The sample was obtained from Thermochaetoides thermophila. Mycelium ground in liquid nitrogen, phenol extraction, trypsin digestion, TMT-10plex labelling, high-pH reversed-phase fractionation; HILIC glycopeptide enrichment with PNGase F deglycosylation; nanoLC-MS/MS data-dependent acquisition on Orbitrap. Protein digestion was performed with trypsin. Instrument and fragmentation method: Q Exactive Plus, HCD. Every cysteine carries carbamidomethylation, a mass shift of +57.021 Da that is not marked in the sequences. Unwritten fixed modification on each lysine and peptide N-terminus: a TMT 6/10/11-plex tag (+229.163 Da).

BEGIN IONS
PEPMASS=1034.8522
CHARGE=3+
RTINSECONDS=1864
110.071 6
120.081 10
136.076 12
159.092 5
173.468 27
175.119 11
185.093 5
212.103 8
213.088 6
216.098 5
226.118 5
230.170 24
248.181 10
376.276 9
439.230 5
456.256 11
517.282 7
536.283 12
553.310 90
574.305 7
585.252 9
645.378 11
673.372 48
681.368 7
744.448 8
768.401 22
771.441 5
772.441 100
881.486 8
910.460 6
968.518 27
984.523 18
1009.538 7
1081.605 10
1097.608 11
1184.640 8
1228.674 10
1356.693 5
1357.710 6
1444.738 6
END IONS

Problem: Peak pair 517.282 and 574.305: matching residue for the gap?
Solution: A difference of 57.023 is observed; it matches glycine (G), residue mass 57.021.

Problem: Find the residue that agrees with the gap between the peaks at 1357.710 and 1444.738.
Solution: Gap: 87.028 | Match: serine (S) | Residue mass: 87.032

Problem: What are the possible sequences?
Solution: TGEGVVPDLSGDSSQSEFISISQPPPSR, 0.99

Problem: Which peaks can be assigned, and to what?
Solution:
F immonium	120.081
y1	175.119
int. PS	185.093
int. PD	213.088
int. SQ	216.098
int. QP	226.118
intact tag	230.170
y4-NH3	439.230
y4	456.256
b3	517.282
y5-NH3	536.283
y5	553.310
b4	574.305
int. PDLSGD	585.252
a5	645.378
b5	673.372
y6	681.368
a6	744.448
y7	768.401
b6	772.441
y8	881.486
y9	968.518
b8	984.523
y10	1081.605
b9	1097.608
b10	1184.640
y11	1228.674
b12	1356.693
y12	1357.710
y13	1444.738

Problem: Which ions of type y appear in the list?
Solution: y1, y4, y5, y6, y7, y8, y9, y10, y11, y12 and y13.